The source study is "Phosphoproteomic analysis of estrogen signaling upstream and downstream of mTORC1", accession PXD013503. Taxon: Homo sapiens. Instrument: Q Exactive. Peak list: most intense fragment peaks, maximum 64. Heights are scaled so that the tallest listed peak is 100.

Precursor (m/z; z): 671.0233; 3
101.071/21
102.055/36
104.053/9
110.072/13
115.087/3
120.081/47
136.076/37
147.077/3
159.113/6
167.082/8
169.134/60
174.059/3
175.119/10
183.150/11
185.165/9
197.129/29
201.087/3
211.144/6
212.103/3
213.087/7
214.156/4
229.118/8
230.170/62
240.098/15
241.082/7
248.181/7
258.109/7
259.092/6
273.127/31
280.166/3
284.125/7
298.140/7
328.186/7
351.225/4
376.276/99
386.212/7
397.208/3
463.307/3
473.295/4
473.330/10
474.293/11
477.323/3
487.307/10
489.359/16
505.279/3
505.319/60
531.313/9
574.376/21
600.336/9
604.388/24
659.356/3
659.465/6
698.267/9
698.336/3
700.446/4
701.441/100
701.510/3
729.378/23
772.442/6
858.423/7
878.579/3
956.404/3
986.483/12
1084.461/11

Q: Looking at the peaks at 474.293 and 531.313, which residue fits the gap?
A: A gap of 57.020 fits glycine (G), residue mass 57.021.

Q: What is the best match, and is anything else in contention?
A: {"[TMT6plex]-PFGS[Phospho]EEQLLPVEK[TMT6plex]": "99%"}

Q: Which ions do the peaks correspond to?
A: 101.07 imm. Q; 102.06 imm. E; 120.08 imm. F; 169.13 int PV-CO; 183.15 int LP-CO; 197.13 int PV; 211.14 int LP; 229.12 int VE; 230.17 intact tag; 240.10 int EQ-H2O; 241.08 int EE-H2O; 258.11 int EQ; 259.09 int EE; 351.23 y4²⁺; 376.28 y1; 474.29 b2; 487.31 y2-H2O; 505.32 y2; 531.31 b3; 600.34 b4-H3PO4; 604.39 y3; 701.44 y4; 729.38 b5-H3PO4; 858.42 b6-H3PO4; 956.40 b6; 986.48 b7-H3PO4; 1084.46 b7

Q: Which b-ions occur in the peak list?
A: b2, b3, b6 and b7.

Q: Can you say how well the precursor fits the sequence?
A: Calculated m/z 671.0233 implies an error of 0.0 ppm.

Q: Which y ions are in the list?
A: y1, y2, y3 and y4.